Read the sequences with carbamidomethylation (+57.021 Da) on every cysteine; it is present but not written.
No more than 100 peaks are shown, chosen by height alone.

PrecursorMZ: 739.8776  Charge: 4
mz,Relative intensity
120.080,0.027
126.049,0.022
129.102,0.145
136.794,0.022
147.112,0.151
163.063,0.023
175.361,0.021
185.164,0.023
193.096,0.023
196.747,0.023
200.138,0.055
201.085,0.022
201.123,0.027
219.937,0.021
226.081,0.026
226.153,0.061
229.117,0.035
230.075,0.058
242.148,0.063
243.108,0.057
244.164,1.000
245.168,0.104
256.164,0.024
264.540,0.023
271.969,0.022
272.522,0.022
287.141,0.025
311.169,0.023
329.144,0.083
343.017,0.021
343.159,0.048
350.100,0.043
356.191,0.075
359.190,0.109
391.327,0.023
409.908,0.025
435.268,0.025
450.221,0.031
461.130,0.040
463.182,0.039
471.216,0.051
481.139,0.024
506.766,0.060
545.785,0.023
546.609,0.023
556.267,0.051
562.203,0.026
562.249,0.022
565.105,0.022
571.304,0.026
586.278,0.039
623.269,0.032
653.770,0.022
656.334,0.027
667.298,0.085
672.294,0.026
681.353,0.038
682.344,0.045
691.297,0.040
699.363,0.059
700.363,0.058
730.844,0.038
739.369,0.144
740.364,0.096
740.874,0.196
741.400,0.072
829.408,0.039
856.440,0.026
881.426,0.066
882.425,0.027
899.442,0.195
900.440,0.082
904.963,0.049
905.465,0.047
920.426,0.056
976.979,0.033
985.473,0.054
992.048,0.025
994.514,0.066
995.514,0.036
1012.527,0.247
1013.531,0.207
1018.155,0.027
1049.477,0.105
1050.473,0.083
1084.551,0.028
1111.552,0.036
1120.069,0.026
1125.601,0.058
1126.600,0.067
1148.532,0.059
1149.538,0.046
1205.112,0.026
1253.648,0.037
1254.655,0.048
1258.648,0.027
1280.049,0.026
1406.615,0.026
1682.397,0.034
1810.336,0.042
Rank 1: EAQKELEALIQNLDNVVEDSM(ox)LVDPK
How sure: 99%
Elemental formula: C126H210N32O47S
Theoretical neutral mass: 2955.4747 Da
Matched intensity: 68%
Organism: Homo sapiens
Neutral mass: 2955.481 Da
Peak annotations:
129.102: y1-H2O+
147.112: y1+
201.085: b2+
201.123: LD-CO internal
226.153: y2-H2O+
229.117: LD internal
230.075: DN internal
242.148: IQ internal
243.108: QN internal
244.164: y2+
245.168: y2+ 13C
329.144: b3+
343.159: NLD internal
350.100: DSM(ox) internal
356.191: IQN internal
359.190: y3+
450.221: b8++
463.182: DSM(ox)L internal
471.216: QNLD internal
506.766: b9++
586.278: b5+
681.353: b6-H2O+
682.344: b6-NH3+
699.363: b6+
856.440: y8-CH4SO+
881.426: b8-H2O+
882.425: b8-H2O+ 13C
899.442: b8+
900.440: b8+ 13C
904.963: b16++
905.465: b16++ 13C
920.426: y8+
985.473: y9-CH4SO+
994.514: b9-H2O+
995.514: b9-H2O+ 13C
1012.527: b9+
1013.531: b9+ 13C
1049.477: y9+
1050.473: y9+ 13C
1084.551: y10-CH4SO+
1111.552: b20-NH3++
1125.601: b10+
1126.600: b10+ 13C
1148.532: y10+
1149.538: y10+ 13C
1253.648: b11+
1254.655: b11+ 13C

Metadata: The sample derives from Homo sapiens. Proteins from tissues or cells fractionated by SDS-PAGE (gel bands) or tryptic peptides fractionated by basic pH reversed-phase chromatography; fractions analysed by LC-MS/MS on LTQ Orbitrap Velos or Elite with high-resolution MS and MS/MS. Sample details: clinical group: histologically normal; time: fetal; material: testis; extract: basic reversed-phase peptide fractionation; method: basic reversed-phase fractionation, LTQ Orbitrap Elite; fraction: 09. The protease here was trypsin. Fragmentation type: HCD.